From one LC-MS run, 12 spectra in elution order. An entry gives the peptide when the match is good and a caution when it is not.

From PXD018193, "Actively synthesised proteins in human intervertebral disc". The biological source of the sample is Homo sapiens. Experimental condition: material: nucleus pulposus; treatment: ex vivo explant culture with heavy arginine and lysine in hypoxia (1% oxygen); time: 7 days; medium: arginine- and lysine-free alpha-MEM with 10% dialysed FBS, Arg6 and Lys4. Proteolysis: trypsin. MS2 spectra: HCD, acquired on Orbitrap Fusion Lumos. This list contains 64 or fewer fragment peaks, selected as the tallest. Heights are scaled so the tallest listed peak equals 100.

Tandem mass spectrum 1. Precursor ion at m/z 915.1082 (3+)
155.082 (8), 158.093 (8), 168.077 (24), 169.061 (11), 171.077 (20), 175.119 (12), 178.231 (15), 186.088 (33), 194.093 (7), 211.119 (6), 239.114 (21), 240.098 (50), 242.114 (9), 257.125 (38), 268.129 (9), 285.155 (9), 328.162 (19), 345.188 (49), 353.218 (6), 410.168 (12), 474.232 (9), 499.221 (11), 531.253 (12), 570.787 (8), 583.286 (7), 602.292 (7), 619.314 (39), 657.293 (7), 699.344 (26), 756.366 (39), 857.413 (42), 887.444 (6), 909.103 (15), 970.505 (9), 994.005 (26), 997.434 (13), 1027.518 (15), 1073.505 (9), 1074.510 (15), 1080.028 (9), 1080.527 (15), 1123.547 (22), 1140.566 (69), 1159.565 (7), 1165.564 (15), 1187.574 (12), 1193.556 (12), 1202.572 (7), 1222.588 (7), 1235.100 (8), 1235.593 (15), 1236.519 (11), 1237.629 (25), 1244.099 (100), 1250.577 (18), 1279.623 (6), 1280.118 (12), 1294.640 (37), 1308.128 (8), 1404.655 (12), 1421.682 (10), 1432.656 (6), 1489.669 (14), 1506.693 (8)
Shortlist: {"QGAP(ox)GASGDRGP(ox)P(ox)GPVGPP(ox)GLTGPAGEP(ox)GR": "55%", "QGAP(ox)GASGDRGPP(ox)GP(ox)VGPP(ox)GLTGPAGEP(ox)GR": "20%"}
Assignments (top candidate): 175.119 y1; 345.188 y3; 474.232 y4; 531.253 y5; 602.292 y6; 699.344 y7; 756.366 y8; 857.413 y9; 970.505 y10; 1027.518 y11; 1140.566 y12; 570.787 y12++; 1237.629 y13; 619.314 y13++; 1294.640 y14; 887.444 y19++; 994.005 y21++; 1080.028 y23++; 1123.547 y24++; 1187.574 y26++; 1244.099 y27++; 1279.623 y28++; 1308.128 y29++; 186.088 b2; 257.125 b3; 1506.693 b17; 328.162 y3-NH3; 1235.100 y27-H2O++; 1235.593 y27-NH3++; 168.077 b2-H2O; 169.061 b2-NH3; 239.114 b3-H2O; 240.098 b3-NH3; 410.168 b5-NH3; 1236.519 b14-NH3; 1432.656 b16-NH3; 1489.669 b17-NH3; 158.093 a2; 909.103 precursor-H2O+++; 155.082 int. GP; 171.077 int. P(ox)G; 242.114 int. GAP(ox); 268.129 int. P(ox)GP; 1080.527 y23++ isotope; 1280.118 y28++ isotope

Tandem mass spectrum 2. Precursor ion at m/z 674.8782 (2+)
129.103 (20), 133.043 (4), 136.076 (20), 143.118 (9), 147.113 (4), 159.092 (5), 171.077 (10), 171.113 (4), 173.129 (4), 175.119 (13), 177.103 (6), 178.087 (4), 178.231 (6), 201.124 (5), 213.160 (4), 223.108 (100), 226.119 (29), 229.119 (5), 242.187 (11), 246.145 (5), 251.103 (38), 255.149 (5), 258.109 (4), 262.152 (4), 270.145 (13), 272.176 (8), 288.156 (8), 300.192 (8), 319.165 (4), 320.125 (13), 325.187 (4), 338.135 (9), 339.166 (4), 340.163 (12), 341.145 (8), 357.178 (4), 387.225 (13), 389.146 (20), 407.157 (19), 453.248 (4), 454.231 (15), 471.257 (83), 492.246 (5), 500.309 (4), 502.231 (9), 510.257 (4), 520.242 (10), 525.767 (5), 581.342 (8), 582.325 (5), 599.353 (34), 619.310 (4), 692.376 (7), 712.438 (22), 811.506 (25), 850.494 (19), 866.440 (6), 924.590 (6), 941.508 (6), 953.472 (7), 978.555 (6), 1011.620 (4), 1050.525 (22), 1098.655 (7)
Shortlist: {"SYSSIVLKPQNI": "99%"}
Assignments: 246.145 y2; 471.257 y4; 599.353 y5; 712.438 y6; 811.506 y7; 924.590 y8; 1011.620 y9; 1098.655 y10; 251.103 b2; 338.135 b3; 229.119 y2-NH3; 357.178 y3-NH3; 453.248 y4-H2O; 454.231 y4-NH3; 582.325 y5-NH3; 320.125 b3-H2O; 407.157 b4-H2O; 520.242 b5-H2O; 619.310 b6-H2O; 223.108 a2; 173.129 int. SI-CO; 201.124 int. SI; 213.160 int. IV; 226.119 int. PQ; 242.187 int. LK; 270.145 int. SSI-H2O; 288.156 int. SSI; 300.192 int. SIV; 340.163 int. PQN; 387.225 int. SSIV; 136.076 imm(Y)

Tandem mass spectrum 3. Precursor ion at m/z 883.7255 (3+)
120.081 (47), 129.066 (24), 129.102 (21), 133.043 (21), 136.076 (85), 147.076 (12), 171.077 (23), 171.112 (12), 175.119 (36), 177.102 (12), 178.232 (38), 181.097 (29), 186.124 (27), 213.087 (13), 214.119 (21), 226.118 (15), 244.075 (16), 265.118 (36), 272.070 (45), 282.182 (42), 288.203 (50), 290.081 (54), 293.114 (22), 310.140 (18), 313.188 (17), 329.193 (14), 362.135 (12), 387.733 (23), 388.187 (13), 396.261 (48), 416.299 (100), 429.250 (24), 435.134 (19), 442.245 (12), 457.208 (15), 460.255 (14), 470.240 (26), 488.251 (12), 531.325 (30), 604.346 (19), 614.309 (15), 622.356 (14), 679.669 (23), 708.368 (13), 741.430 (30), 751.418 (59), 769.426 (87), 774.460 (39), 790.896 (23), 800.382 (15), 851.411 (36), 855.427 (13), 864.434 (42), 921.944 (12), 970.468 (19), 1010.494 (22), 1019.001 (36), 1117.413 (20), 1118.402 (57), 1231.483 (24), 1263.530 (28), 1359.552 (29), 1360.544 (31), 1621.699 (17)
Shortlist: {"EC(cam)YC(cam)PPDFPSALYC(cam)DSRN(deam)LRK": "90%"}
Assignments: 416.299 y3; 531.325 y4; 774.460 y6; 387.733 y6++; 790.896 y13++; 864.434 y14++; 921.944 y15++; 970.468 y16++; 1019.001 y17++; 290.081 b2; 129.102 y1-H2O; 855.427 y14-H2O++; 1010.494 y17-NH3++; 272.070 b2-H2O; 435.134 b3-H2O; 310.140 int. PPD; 457.208 int. PPDF; 120.081 imm(F); 133.043 imm(C(cam)); 136.076 imm(Y)

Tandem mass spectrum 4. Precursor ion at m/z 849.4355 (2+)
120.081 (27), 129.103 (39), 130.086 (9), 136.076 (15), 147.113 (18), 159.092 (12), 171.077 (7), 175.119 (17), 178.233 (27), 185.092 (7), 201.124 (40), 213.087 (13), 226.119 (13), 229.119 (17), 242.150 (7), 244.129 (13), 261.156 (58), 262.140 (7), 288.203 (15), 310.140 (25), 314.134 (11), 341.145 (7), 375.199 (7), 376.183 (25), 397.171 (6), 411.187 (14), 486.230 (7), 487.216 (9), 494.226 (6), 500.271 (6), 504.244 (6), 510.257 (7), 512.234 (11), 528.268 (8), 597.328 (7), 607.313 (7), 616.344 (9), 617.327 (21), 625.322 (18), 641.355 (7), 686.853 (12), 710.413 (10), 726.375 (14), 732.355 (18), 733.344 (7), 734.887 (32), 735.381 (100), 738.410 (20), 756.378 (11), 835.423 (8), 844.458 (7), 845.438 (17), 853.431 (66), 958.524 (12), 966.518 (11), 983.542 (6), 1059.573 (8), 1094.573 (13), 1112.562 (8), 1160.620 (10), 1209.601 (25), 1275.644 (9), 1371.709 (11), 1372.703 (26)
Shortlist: {"DLPPDTTLLDLQN(deam)NK": "80%", "DLPPDTTLLDLQNN(deam)K": "20%"}
Assignments (top candidate): 147.113 y1; 261.156 y2; 376.183 y3; 504.244 y4; 617.327 y5; 732.355 y6; 845.438 y7; 958.524 y8; 1059.573 y9; 1160.620 y10; 1275.644 y11; 1372.703 y12; 686.853 y12++; 735.381 y13++; 229.119 b2; 853.431 b8; 966.518 b9; 129.103 y1-H2O; 130.086 y1-NH3; 244.129 y2-NH3; 486.230 y4-H2O; 487.216 y4-NH3; 726.375 y13-H2O++; 835.423 b8-H2O; 201.124 a2; 185.092 int. PD-CO; 213.087 int. PD; 242.150 int. LQ; 310.140 int. PPD; 314.134 int. PDT; 411.187 int. PPDT; 512.234 int. PPDTT; 528.268 int. PDTTL; 625.322 int. PPDTTL; 641.355 int. PDTTLL

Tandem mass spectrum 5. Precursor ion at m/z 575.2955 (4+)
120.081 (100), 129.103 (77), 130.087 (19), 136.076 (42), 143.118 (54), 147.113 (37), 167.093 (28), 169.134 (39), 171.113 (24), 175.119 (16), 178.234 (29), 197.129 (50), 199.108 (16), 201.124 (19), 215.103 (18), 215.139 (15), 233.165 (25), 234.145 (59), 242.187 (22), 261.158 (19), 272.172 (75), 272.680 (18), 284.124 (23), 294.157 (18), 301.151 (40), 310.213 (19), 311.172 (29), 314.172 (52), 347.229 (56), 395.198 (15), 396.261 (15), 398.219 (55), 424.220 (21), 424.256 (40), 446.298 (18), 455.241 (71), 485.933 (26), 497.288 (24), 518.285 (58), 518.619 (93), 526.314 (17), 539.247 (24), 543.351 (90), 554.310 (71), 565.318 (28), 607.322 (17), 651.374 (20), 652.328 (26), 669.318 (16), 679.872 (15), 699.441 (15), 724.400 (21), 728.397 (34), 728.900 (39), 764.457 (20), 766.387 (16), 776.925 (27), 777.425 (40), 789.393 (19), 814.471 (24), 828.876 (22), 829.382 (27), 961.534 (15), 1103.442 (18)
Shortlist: {"(cam)-FLHVPDTFEGHFDGVPVISK": "35%", "FLH(cam)VPDTFEGHFDGVPVISK": "30%"}
Assignments (top candidate): 147.113 y1; 234.145 y2; 347.229 y3; 446.298 y4; 543.351 y5; 699.441 y7; 814.471 y8; 961.534 y9; 455.241 b3; 554.310 b4; 766.387 b6; 669.318 b11++; 828.876 b14++; 129.103 y1-H2O; 130.087 y1-NH3; 215.139 y4-NH3++; 526.314 a4; 310.213 int. PVI; 120.081 imm(F); 829.382 b14++ isotope

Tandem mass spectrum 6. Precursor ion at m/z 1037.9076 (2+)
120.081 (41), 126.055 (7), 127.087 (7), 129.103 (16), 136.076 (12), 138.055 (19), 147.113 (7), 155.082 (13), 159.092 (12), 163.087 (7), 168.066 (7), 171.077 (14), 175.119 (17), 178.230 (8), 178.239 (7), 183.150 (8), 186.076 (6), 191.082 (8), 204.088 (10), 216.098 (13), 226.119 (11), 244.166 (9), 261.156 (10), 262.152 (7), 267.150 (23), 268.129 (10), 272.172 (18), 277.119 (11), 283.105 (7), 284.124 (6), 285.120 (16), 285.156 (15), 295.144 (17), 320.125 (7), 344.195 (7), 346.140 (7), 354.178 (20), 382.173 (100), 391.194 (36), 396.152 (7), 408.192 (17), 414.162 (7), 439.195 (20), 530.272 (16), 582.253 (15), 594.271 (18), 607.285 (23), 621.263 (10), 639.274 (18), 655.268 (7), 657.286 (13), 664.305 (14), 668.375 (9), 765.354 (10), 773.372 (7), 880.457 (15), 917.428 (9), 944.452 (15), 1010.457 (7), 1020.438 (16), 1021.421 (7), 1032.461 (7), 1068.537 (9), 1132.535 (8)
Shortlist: {"(carb)-FEGNC(cam)AEQDGSGWWM(ox)NK": "35%"}
Assignments: 147.113 y1; 261.156 y2; 408.192 y3; 594.271 y4; 191.082 b1; 320.125 b2; 129.103 y1-H2O; 344.195 y3-CH4SO; 530.272 y4-CH4SO; 773.372 y6-CH4SO; 917.428 y8-CH4SO; 1032.461 y9-CH4SO; 163.087 a1; 120.081 imm(F); 159.092 imm(W)

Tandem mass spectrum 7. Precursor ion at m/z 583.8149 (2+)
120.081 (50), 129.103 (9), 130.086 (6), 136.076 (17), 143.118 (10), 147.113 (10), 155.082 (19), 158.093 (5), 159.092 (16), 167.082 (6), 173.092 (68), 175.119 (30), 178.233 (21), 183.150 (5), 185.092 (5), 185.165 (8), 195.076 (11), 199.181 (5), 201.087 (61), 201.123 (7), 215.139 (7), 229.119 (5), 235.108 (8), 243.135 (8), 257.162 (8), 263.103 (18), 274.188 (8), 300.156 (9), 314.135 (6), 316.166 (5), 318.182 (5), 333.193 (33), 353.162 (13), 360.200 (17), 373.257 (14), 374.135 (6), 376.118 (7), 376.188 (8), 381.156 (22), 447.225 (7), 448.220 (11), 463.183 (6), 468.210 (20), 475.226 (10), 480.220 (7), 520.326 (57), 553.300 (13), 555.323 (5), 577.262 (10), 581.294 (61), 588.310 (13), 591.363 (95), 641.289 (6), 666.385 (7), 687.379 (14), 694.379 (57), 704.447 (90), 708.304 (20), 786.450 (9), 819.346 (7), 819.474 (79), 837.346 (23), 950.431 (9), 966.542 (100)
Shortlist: {"AQ(deam)FDLAFVVR": "98%"}
Assignments: 175.119 y1; 274.188 y2; 373.257 y3; 520.326 y4; 591.363 y5; 704.447 y6; 819.474 y7; 966.542 y8; 201.087 b2; 463.183 b4; 158.093 y1-NH3; 257.162 y2-NH3; 173.092 a2; 201.123 int. DL-CO; 229.119 int. DL; 235.108 int. FD-CO; 263.103 int. FD; 300.156 int. DLA; 318.182 int. AFV; 376.188 int. FDL; 447.225 int. FDLA; 120.081 imm(F)

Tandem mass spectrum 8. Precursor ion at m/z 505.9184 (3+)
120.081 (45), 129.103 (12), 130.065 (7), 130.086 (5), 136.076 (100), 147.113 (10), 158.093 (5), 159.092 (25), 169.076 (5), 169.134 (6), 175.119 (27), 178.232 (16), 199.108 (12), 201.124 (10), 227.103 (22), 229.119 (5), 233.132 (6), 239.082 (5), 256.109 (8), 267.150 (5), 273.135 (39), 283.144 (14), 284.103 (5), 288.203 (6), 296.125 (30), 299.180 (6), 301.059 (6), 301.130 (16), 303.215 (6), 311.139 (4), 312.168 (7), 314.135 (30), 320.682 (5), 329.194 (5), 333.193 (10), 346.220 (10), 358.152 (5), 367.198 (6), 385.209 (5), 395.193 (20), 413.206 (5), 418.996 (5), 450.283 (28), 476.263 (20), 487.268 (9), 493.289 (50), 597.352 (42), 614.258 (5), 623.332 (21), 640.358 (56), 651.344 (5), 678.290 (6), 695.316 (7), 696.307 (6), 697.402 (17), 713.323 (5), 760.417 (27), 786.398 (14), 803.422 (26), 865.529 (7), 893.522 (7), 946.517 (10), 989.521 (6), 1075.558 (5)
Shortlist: {"NWPESVYFFK(carb)R": "90%"}
Assignments: 175.119 y1; 346.220 y2; 493.289 y3; 640.358 y4; 320.682 y4++; 803.422 y5; 989.521 y7; 301.130 b2; 614.258 b5; 713.323 b6; 158.093 y1-NH3; 329.194 y2-NH3; 476.263 y3-NH3; 623.332 y4-NH3; 312.168 y4-NH3++; 786.398 y5-NH3; 284.103 b2-NH3; 695.316 b6-H2O; 273.135 a2; 199.108 int. PE-CO; 227.103 int. PE; 283.144 int. YF-CO; 296.125 int. PES-H2O; 311.139 int. YF; 314.135 int. PES; 413.206 int. PESV; 120.081 imm(F); 136.076 imm(Y); 159.092 imm(W)

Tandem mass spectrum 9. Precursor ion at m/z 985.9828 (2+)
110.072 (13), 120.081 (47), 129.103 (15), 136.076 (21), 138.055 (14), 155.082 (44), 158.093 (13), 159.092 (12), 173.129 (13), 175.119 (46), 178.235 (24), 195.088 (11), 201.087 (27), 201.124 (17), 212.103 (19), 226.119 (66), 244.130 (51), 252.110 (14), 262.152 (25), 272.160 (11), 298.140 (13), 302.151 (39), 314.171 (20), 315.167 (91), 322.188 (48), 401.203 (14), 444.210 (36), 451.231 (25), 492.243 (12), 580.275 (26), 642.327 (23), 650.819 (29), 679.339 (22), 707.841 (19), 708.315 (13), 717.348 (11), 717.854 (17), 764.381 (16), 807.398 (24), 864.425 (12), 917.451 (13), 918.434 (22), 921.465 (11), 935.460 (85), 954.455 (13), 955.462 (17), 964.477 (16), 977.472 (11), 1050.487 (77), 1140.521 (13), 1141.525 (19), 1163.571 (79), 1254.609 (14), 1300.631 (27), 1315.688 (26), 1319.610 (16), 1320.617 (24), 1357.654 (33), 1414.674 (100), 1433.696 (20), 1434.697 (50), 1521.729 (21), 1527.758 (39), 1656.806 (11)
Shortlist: {"(carb)-SLAELGGHLDQQVEEFR": "90%"}
Assignments: 175.119 y1; 322.188 y2; 451.231 y3; 580.275 y4; 679.339 y5; 807.398 y6; 935.460 y7; 1050.487 y8; 1163.571 y9; 1300.631 y10; 650.819 y10++; 1357.654 y11; 1414.674 y12; 707.841 y12++; 1527.758 y13; 764.381 y13++; 1656.806 y14; 864.425 y15++; 244.130 b2; 315.167 b3; 444.210 b4; 158.093 y1-NH3; 917.451 y7-H2O; 918.434 y7-NH3; 226.119 b2-H2O; 977.472 precursor-NH3++; 195.088 int. GH; 201.087 int. AE; 252.110 int. GGH; 314.171 int. LAE; 110.072 imm(H); 120.081 imm(F)

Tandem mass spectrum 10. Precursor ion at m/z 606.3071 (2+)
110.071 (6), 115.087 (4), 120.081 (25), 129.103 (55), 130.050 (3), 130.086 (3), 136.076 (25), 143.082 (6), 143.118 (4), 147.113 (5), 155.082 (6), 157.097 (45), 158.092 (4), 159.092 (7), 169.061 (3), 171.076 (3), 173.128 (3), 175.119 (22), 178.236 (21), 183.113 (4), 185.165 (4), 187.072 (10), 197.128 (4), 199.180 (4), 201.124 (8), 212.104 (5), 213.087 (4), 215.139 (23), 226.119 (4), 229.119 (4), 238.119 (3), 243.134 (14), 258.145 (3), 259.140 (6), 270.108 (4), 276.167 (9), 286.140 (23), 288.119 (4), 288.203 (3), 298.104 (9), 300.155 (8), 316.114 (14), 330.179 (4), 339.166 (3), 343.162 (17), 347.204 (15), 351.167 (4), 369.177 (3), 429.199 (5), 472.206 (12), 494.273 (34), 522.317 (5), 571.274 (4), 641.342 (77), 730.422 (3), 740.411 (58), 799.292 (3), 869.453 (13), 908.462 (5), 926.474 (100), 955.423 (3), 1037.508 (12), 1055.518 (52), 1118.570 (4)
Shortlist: {"(carb)-LEGEVFFATR": "90%"}
Assignments: 175.119 y1; 276.167 y2; 347.204 y3; 494.273 y4; 641.342 y5; 740.411 y6; 869.453 y7; 926.474 y8; 1055.518 y9; 157.097 b1; 286.140 b2; 343.162 b3; 472.206 b4; 571.274 b5; 158.092 y1-NH3; 259.140 y2-NH3; 330.179 y3-NH3; 908.462 y8-H2O; 129.103 a1; 258.145 a2; 169.061 int. EG-H2O; 187.072 int. EG; 201.124 int. EV-CO; 229.119 int. EV; 298.104 int. EGE-H2O; 316.114 int. EGE; 120.081 imm(F)

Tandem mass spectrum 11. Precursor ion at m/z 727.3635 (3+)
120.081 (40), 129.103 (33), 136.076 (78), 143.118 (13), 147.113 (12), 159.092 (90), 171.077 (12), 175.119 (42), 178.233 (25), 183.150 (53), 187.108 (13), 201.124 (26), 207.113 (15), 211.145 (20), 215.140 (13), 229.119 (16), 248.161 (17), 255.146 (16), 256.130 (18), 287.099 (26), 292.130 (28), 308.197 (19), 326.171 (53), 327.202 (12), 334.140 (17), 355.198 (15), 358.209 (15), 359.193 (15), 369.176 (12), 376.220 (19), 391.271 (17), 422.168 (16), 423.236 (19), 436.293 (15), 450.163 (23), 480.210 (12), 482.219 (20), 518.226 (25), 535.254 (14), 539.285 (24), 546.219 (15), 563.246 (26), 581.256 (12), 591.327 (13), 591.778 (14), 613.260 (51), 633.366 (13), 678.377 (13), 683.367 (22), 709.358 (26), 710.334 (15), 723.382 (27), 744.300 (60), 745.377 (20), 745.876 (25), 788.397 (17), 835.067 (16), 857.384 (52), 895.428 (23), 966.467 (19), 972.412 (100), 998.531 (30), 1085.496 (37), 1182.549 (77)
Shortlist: {"DGNYLKPPIPLDLMMC(cam)FR": "99%"}
Assignments: 175.119 y1; 482.219 y3; 613.260 y4; 744.300 y5; 857.384 y6; 972.412 y7; 1085.496 y8; 1182.549 y9; 591.778 y9++; 745.377 y12++; 287.099 b3; 450.163 b4; 563.246 b5; 788.397 b7; 998.531 b9; 546.219 b5-NH3; 422.168 a4; 535.254 a5; 183.150 int. PI-CO; 201.124 int. LD-CO; 211.145 int. PI; 229.119 int. LD; 308.197 int. PPI; 326.171 int. PLD; 436.293 int. LKPP; 633.366 int. PPIPLD; 120.081 imm(F); 136.076 imm(Y); 745.876 y12++ isotope

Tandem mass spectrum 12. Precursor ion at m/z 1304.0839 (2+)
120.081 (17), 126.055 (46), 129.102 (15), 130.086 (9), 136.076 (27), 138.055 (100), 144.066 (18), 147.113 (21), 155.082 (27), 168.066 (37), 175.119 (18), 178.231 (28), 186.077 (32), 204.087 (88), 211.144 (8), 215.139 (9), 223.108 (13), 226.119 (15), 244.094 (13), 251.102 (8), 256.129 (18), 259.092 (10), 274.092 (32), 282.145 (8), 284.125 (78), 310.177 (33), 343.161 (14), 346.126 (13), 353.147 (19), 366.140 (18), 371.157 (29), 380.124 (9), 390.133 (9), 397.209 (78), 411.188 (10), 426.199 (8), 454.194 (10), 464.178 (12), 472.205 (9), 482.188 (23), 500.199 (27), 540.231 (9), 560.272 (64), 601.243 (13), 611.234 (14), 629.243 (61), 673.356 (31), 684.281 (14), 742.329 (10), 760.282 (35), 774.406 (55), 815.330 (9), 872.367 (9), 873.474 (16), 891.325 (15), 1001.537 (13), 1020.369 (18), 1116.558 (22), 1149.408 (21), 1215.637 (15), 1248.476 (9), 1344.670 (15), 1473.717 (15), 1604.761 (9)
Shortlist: {"(carb)-SLPGESEEMMEEVDQVTLYSYK": "65%"}
Assignments: 147.113 y1; 310.177 y2; 397.209 y3; 560.272 y4; 673.356 y5; 774.406 y6; 873.474 y7; 1001.537 y8; 1116.558 y9; 1215.637 y10; 1344.670 y11; 1473.717 y12; 1604.761 y13; 872.367 b8; 129.102 y1-H2O; 130.086 y1-NH3; 226.119 b2-H2O; 284.125 int. PGE; 343.161 int. VDQ; 346.126 int. ESE; 371.157 int. PGES; 390.133 int. EEM; 472.205 int. EVDQ; 500.199 int. PGESE; 629.243 int. PGESEE; 136.076 imm(Y)